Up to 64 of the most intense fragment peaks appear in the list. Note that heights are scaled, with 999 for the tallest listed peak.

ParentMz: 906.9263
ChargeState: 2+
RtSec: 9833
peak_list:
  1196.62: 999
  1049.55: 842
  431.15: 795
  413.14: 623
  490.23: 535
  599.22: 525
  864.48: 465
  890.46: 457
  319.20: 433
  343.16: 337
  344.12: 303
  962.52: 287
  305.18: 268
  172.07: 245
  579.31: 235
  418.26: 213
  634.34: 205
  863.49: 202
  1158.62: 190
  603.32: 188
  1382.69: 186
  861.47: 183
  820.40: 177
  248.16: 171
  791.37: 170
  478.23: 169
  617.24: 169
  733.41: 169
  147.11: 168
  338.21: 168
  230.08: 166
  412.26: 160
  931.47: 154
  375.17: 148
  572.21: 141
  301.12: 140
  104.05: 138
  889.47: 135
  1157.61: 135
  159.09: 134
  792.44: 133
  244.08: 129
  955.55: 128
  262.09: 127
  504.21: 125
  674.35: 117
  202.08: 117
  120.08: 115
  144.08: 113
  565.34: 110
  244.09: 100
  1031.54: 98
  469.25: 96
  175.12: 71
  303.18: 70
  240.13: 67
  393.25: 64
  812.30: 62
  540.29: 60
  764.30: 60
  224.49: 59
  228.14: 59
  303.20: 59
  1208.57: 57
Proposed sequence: (carb)-GENSWFSTQVDTVATK
Reliability: firm
Elemental formula: C78H117N21O29 | Theoretical neutral mass: 1811.8326 Da | Matched intensity: 54% | Cleavages seen: 13 of 15 | Taxon: Homo sapiens
Fragment annotation: 120.08: imm. F | 147.11: y(1) | 159.09: imm. W | 202.08: a(2) | 228.14: internal QV | 230.08: b(2) | 244.09: internal EN | 248.16: y(2) | 319.20: y(3) | 343.16: internal QVD | 344.12: b(3) | 413.14: b(4)-18 | 418.26: y(4) | 431.15: b(4) | 599.22: b(5)-18 | 617.24: b(5) | 634.34: y(6) | 733.41: y(7) | 764.30: b(6) | 861.47: y(8) | 962.52: y(9) | 1031.54: y(10)-18 | 1049.55: y(10) | 1196.62: y(11) | 1382.69: y(12)

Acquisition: The sample comes from Homo sapiens. Conditions of this sample: material: cells; strain: 143B.TK- and its rho0 derivative (mixed); method: SILAC labelling, Q Exactive; silac mix: rho0 cells versus parental 143B.TK- cells. Enzymatic digestion was performed using trypsin. Fragmentation: HCD.